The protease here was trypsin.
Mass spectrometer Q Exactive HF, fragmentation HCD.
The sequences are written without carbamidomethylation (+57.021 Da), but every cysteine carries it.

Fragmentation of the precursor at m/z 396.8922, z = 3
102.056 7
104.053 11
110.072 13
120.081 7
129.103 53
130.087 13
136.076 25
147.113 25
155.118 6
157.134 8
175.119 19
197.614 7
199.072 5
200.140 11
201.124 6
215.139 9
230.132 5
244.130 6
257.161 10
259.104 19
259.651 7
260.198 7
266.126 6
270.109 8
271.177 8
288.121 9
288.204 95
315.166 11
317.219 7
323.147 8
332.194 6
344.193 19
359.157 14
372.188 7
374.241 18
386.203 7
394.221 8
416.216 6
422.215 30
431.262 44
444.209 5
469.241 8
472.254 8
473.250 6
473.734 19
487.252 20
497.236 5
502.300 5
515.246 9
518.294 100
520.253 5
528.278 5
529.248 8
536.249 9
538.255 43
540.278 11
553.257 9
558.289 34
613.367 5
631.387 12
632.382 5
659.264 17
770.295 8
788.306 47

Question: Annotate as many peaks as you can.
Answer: 129.103 is y(1)-H2O, 130.087 is y(1)-NH3, 147.113 is y(1), 200.140 is b(2), 244.130 is b(5)(2+), 259.104 is int(SGGG), 259.651 is y(6)(2+), 260.198 is y(2), 270.109 is int(DTA-H2O), 288.121 is int(DTA), 315.166 is b(3), 317.219 is y(3), 359.157 is int(DTAA), 374.241 is y(4), 416.216 is b(4), 431.262 is y(5), 469.241 is b(5)-H2O, 487.252 is b(5), 518.294 is y(6), 540.278 is b(6)-H2O, 558.289 is b(6), 613.367 is y(7)-H2O

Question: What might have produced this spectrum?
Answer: AKDTAALSGGGIK (confident, 99%)